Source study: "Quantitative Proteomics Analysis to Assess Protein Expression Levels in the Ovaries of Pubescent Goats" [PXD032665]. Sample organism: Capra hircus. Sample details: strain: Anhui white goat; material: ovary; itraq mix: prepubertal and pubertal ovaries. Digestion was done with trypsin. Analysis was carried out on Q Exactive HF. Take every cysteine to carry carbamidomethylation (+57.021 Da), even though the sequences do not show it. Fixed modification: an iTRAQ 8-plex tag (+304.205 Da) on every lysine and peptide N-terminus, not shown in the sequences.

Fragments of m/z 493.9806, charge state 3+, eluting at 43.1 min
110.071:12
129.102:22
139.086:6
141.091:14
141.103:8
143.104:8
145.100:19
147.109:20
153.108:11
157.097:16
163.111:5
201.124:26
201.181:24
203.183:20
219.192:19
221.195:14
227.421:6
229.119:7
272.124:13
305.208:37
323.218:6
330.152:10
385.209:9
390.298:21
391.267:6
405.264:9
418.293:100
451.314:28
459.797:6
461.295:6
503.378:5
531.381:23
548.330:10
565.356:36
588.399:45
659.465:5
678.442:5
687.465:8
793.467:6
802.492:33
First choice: IIGVDINK
Confidence: confident, 99%
Modifications: only the fixed ones | Elemental formula: C53[13C]14H118N16[15N]2O18 | Backbone bonds with an ion: 7 of 7 | Order taken from the database: none
Peak labels: internal-GV-28 129.102 | internal-GV 157.097 | internal-DI-28 201.124 | internal-DI 229.119 | internal-GVD 272.124 | cleaved tag 305.208 | a1 390.298 | b1 418.293 | y1 451.314 | a2 503.378 | b2 531.381 | y2-17 548.330 | y2 565.356 | b3 588.399 | y3 678.442 | b4 687.465 | y4 793.467 | b5 802.492